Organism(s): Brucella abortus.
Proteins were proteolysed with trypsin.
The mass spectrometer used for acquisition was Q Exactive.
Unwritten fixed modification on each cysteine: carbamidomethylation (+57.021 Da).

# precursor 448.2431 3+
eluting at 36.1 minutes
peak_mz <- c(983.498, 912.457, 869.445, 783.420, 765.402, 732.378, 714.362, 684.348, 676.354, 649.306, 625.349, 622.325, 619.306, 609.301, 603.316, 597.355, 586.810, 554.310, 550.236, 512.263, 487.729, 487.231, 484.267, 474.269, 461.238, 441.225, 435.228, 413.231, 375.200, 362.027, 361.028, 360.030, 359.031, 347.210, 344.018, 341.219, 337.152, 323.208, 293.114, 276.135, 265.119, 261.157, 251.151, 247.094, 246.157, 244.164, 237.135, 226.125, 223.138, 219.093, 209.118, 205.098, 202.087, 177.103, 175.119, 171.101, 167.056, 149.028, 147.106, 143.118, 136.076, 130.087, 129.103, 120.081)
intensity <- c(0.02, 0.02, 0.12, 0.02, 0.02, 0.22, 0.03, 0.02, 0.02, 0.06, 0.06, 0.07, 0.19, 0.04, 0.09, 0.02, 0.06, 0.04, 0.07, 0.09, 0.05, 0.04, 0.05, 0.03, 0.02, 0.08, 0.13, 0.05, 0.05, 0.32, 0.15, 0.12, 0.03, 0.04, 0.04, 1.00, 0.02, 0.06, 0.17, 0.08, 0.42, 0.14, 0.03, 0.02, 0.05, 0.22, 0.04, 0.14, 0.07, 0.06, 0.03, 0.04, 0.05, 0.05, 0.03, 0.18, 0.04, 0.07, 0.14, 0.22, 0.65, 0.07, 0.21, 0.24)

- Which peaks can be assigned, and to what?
  y2 +NK (261.16); y4 +AE (461.24); y6 +GT (619.31); y7 +I (732.38); y8 +H (869.45); y8 2+ (435.23); y11 2+ +GFV (586.81); y12 2+ +A (622.33); b4 (375.20); b5 +V (474.27); y1-H2O (129.10); y1-NH3 (130.09); a2 (143.12); a4 (347.21); internal AGF (276.14); internal GFVH (441.23); Imm-F (120.08)

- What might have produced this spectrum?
  VAGFVHIGTAENK [0.99]